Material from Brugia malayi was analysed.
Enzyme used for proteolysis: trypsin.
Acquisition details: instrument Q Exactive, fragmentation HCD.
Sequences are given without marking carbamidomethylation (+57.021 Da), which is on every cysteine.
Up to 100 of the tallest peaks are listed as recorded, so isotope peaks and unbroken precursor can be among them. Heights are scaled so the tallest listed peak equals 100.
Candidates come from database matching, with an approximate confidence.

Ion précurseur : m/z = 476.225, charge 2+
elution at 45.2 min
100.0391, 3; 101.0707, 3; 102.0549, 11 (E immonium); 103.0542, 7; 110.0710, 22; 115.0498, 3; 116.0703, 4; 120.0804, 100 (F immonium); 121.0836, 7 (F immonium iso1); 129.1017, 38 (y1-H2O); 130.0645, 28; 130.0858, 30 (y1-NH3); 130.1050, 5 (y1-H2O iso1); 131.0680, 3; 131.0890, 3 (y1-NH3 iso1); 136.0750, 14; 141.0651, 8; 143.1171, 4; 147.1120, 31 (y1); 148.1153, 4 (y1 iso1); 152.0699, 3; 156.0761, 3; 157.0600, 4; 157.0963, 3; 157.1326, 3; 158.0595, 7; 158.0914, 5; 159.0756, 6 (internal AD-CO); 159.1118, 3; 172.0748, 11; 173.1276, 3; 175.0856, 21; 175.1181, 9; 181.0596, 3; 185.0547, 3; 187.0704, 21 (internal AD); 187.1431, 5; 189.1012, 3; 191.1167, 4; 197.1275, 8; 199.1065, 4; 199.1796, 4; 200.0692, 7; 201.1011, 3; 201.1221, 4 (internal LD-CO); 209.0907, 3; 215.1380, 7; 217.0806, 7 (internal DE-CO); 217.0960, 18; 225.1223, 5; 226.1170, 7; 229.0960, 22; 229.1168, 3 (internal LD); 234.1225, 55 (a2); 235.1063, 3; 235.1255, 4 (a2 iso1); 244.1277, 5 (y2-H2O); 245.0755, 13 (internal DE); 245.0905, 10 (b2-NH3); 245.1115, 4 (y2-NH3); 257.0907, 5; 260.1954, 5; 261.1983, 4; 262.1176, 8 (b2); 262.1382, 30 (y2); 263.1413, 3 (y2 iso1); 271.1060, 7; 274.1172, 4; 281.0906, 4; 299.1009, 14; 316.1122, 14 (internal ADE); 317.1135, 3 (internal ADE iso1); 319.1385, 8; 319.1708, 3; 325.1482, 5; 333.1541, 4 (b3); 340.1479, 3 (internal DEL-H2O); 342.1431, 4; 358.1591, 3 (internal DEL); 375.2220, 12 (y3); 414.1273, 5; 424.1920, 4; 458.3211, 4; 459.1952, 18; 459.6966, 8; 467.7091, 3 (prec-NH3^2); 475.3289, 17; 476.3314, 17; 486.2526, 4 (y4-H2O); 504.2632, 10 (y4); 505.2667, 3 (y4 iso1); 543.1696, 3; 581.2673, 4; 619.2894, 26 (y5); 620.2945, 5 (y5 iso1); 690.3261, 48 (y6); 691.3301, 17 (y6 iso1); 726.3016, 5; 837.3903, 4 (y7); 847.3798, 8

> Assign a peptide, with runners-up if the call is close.
NFADELDK [very high]

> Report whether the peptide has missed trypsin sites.
Zero missed sites.